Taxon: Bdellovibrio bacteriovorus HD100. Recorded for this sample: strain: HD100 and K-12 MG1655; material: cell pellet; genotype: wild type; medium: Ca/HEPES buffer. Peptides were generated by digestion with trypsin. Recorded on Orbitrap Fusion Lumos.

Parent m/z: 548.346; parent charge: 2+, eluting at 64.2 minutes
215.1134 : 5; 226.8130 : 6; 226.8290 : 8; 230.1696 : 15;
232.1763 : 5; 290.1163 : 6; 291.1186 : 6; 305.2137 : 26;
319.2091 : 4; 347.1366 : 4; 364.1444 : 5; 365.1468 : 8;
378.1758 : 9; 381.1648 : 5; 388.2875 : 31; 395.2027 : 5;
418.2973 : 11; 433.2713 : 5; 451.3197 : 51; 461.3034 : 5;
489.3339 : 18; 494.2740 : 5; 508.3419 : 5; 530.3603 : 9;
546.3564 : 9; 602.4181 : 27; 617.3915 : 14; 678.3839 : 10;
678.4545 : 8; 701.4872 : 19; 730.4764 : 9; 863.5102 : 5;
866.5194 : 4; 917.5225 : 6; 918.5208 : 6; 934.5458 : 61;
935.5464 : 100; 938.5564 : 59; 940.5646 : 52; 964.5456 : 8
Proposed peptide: [+304.2071]-LAIVYGR
ID confidence: almost certain, 98%
Modified residues: a TMTpro tag on the N-terminus; Molecular formula: C45[13C]7H87N11[15N]2O12; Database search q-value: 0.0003; Species: Bdellovibrio bacteriovorus; Residues the ladder does not order: Y5-R7
Marked peaks:
395.20 y3
494.27 y4
418.30 b1
489.33 b2
602.42 b3
701.49 b4
215.11 y2-NH3
378.18 y3-NH3
305.21 whole tag